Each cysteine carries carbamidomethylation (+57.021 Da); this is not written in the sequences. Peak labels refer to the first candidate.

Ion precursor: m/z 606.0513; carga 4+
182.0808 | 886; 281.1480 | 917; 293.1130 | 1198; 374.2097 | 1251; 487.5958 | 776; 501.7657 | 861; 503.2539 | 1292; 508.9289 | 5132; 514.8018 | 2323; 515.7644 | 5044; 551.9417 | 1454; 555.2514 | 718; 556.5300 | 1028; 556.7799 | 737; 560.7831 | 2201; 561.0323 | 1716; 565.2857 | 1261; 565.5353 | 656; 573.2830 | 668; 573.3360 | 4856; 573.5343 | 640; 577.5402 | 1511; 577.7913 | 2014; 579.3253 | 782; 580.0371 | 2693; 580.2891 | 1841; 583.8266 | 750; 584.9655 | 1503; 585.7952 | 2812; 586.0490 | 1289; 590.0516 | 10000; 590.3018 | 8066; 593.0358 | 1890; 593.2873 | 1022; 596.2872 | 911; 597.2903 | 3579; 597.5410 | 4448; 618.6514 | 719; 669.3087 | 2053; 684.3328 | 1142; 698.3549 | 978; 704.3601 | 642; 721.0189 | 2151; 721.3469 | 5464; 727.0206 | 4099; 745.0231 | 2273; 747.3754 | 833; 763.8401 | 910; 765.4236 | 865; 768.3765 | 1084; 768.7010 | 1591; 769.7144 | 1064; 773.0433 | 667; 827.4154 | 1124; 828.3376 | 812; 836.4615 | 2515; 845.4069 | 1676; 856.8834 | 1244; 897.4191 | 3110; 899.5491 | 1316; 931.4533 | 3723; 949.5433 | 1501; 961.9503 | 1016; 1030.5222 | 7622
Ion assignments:
| m/z | ion |
|---|---|
| 182.0808 | y1 +Y |
| 669.3087 | y5 |
| 768.3765 | y6 +V |
| 897.4191 | y7 +E |
| 555.2514 | y9(2+) +PD |
| 763.8401 | y12(2+) +M[Oxidation]RN |
| 856.8834 | y13(2+) +W |
| 961.9503 | y15(2+) +PI |
| 684.3328 | y16(3+) +K |
| 727.0206 | y17(3+) +Q |
| 769.7144 | y18(3+) +K |
| 577.5402 | y18(4+) |
| 508.9289 | b12(3+) |
| 827.4154 | b13(2+) +E |
| 551.9417 | b13(3+) |
| 584.9655 | b14(3+) +V |
| 618.6514 | b15(3+) +T |
| 704.3601 | b17(3+) +KE |
| 747.3754 | b18(3+) +E |
| 293.1130 | y2-H2O |
| 579.3253 | b5-NH3 |
| 590.0516 | precursor-CH4SO(4+) |
| 577.7913 | y18(4+) 13C |
| 590.3018 | precursor-CH4SO(4+) 13C |
Best candidate: NKQKPIWM[Oxidation]RNPDEVTKEEY
Assignment confidence: high, 99%
Other possibilities: none
PTMs: oxidation on M8; Molecular formula: C106H165N29O34S; Calculated mass: 2420.1794 Da; Explained intensity: 39%; Backbone bonds with an ion: 13 of 18; Taxon: Chlamydomonas reinhardtii; Measured neutral mass: 2420.176 Da; Order not fixed by the main ion series: P5-I6, M8-N10, P11-D12, K16-E17

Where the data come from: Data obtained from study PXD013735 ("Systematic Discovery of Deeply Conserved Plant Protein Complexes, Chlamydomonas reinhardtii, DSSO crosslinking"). The biological material was derived from Chlamydomonas reinhardtii. Sample details: run type: fraction series; strain: UTEX 90; material: whole-cell native extract; treatment: DSSO crosslinking (0.5 mM, 1 hour); extract: size exclusion chromatography fraction of native extract; fraction: SEC fraction 19. Peptides were generated by digestion with chymotrypsin. Acquisition details: instrument Orbitrap Fusion Lumos, fragmentation CID.